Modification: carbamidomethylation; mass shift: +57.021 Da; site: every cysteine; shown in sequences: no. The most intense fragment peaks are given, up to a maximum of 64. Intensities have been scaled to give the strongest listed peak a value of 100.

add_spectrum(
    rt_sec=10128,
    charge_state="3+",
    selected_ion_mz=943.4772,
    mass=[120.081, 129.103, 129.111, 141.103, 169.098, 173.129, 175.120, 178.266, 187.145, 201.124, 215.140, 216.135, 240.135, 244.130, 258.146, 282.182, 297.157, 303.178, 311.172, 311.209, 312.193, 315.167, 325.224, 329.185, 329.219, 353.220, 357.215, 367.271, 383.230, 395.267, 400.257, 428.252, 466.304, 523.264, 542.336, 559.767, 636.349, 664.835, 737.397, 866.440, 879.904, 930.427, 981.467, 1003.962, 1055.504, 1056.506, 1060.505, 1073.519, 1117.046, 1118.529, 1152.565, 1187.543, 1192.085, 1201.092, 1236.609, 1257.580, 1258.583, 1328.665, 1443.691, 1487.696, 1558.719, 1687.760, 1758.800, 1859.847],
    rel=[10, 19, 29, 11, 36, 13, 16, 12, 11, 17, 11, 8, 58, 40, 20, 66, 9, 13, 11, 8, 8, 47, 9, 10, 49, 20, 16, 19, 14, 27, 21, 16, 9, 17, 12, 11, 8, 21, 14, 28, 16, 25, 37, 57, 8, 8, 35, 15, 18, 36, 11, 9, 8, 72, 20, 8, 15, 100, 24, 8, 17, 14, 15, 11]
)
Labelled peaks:
ion	m/z
y1 +R	175.120
y3 +GA	303.178
y5 +GY	523.264
y6 +L	636.349
y7 +T	737.397
y8 +E	866.440
y9 +D	981.467
y10 +H	1118.529
y10^2	559.767
y12 +PL	1328.665
y12^2	664.835
y13 +D	1443.691
y14 +D	1558.719
y15 +E	1687.760
y16 +A	1758.800
y16^2	879.904
y17 +T	1859.847
y17^2	930.427
y18^2 +F	1003.962
y19^2 +I	1060.505
y20^2 +L	1117.046
y21^2 +A	1152.565
y22^2 +P	1201.092
y23^2 +A	1236.609
b2 +LS	201.124
b3 +G	258.146
b4 +V	357.215
b5 +A	428.252
y22-H2O^2	1192.085
b3-H2O	240.135
a2	173.129
a4	329.219
a5	400.257
internal AP-CO	141.103
internal AP	169.098
internal TL-CO	187.145
internal TL	215.140
internal SGV	244.130
internal PAL	282.182
internal SGVA	315.167
internal APAL	353.220
internal PALI	395.267
internal PALIF	542.336
Imm-F	120.081
Possible peptides:
1) LSGVAPALIFTAEDDPLHDETLGYGAR [low, 50%]
2) LSGVAPALIFTAEDDPLHDETIGYGAR [low, 50%]
The sequence fits with Ile and with Leu.
Neutral mass: 2827.410 Da

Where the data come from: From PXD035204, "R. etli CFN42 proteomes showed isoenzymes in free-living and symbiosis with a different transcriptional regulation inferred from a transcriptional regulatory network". Sample source (organism): Rhizobium etli CFN 42. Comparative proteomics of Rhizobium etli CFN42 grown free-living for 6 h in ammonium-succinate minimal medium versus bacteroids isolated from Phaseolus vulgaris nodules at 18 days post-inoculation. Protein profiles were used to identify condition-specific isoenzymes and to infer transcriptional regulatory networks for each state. The sample: strain: CFN42; material: free-living cells; setting: free-living culture; time: 6 h growth; medium: minimal medium with ammonium chloride and succinate. Cleavage enzyme: trypsin. Acquisition: HCD on LTQ.